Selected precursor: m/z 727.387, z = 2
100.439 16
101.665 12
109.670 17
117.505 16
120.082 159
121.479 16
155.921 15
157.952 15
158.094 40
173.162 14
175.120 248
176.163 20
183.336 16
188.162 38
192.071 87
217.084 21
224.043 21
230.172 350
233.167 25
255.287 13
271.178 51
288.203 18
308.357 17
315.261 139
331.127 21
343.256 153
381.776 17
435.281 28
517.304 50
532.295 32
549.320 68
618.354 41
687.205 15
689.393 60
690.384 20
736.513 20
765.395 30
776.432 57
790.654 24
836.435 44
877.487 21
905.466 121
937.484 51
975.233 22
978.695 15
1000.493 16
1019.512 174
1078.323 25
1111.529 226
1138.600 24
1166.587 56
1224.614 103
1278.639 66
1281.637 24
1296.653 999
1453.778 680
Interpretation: [TMT6plex]-IC[Propionamide]TASENFLR
Posterior probability: 0.99
PTMs: a TMT 6/10/11-plex tag on the N-terminus and propionamide on C2; Chemical formula: C60[13C]4H105N16[15N]O19S; Matched intensity: 62%; Bonds covered: 9 of 9; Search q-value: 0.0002; Source protein: Neuronal membrane glycoprotein M6-a (Gpm6a, P35802); Location: 191-200; Protein's organism: Mus musculus
Annotated peaks: y1 175.120, y2 288.203, y3 435.281, y4 549.320, y6 765.395, y7 836.435, y8 937.484, y9 1111.529, b1 343.256, b2 517.304, b3 618.354, b4 689.393, b5 776.432, b6 905.466, b7 1019.512, b8 1166.587, y1-NH3 158.094, y2-NH3 271.178, y4-NH3 532.295, a1 315.261, precursor 1453.778, internal-SEN 331.127, immonium F 120.082, intact tag 230.172

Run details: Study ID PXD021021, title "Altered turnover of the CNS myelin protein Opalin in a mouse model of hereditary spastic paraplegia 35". Organism(s): Mus musculus. Recorded for this sample: material: brain myelin; mixed conditions: wild type and FA2H knockout at 6, 13 and 17 months. The peptides result from digestion with trypsin. What were the spectra measured on? LTQ Orbitrap Velos. Where isotope peaks gave a fragment's charge, it was converted to its singly charged m/z.